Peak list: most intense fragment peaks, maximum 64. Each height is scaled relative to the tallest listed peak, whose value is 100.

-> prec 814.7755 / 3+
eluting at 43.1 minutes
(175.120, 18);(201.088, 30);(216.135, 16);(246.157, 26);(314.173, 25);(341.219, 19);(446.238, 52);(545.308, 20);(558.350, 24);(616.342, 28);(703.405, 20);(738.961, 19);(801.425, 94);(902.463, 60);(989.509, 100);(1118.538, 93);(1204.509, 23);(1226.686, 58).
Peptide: SKLVQLQAQSAAVESTGQAVAEAR
Reliability: fairly high
PTMs: none; Molecular formula: C102H176N32O37; Calculated mass: 2441.2874 Da; Mass error: +7.1 ppm; Bonds covered: 10 of 23; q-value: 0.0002; From protein: Major vault protein beta (mvpB, P54659); Organism: Dictyostelium discoideum
Fragment matches:
  175.120 y1
  246.157 y2
  446.238 y4
  545.308 y5
  616.342 y6
  801.425 y8
  902.463 y9
  989.509 y10
  1118.538 y11
  216.135 b2
  201.088 internal AE
  341.219 internal LVQ

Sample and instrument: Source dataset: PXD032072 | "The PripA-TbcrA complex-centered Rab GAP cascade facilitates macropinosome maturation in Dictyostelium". The biological source of the sample is Dictyostelium discoideum. Protein cleavage by trypsin. Acquisition details: instrument Q Exactive, fragmentation HCD.